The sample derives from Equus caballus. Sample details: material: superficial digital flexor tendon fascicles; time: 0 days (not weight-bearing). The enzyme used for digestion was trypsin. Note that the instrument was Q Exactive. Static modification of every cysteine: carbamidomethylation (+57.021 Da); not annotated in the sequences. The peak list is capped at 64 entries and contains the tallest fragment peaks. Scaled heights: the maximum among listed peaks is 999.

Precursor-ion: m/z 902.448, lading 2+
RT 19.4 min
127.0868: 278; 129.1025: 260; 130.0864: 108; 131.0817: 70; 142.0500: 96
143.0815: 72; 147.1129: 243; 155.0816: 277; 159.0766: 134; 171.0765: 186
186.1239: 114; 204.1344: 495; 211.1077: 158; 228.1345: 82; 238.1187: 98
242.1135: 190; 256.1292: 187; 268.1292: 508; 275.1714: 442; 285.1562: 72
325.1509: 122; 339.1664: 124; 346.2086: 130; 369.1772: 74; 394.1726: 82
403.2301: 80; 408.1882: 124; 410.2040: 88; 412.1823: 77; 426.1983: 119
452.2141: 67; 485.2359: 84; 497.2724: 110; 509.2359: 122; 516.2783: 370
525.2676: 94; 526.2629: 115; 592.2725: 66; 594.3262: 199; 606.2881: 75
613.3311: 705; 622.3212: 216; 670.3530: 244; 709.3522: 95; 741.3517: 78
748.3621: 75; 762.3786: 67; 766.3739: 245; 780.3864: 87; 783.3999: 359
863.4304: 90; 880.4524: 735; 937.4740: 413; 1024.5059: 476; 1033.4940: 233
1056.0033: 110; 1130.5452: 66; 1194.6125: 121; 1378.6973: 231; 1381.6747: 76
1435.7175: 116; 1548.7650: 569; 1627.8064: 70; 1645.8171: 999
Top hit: TGPP[Oxidation]GPSGISGPP[Oxidation]GPP[Oxidation]GAAGK 90%
Modifications: oxidation on P4, oxidation on P13 and oxidation on P16 | Calculated monoisotopic mass: 1802.8799 Da | Explained intensity: 87% | Bonds covered: 17 of 20 | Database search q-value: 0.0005 | Taxon: Equus caballus | Measured neutral mass: 1802.881 Da
Peak annotations:
127.09	GP-CO internal
129.10	y1-H2O
130.09	y1-NH3
131.08	a2
143.08	AA internal
147.11	y1
155.08	GP internal
159.08	b2
171.08	P[Oxidation]G internal
186.12	y2-H2O
204.13	y2
211.11	PP[Oxidation] internal
228.13	a3
238.12	b3-H2O
242.11	GPS internal
256.13	b3
268.13	GPP[Oxidation] internal
275.17	y3
325.15	GPP[Oxidation]G internal
339.17	PP[Oxidation]GA internal
346.21	y4
369.18	b4
403.23	y5
408.19	b5-H2O
410.20	PP[Oxidation]GAA internal
412.18	P[Oxidation]GPSG internal
426.20	b5
452.21	PP[Oxidation]GPS internal
509.24	PP[Oxidation]GPSG internal
516.28	y6
525.27	P[Oxidation]GPSGI internal
592.27	b7-H2O
613.33	y7
670.35	y8
709.35	y17-H2O²⁺
762.38	b9-H2O
766.37	y9-NH3
780.39	b9
783.40	y9
863.43	y10-NH3
880.45	y10
937.47	y11
1024.51	y12
1194.61	y14
1378.70	y16
1435.72	y17
1548.77	y18
1627.81	y19-H2O
1645.82	y19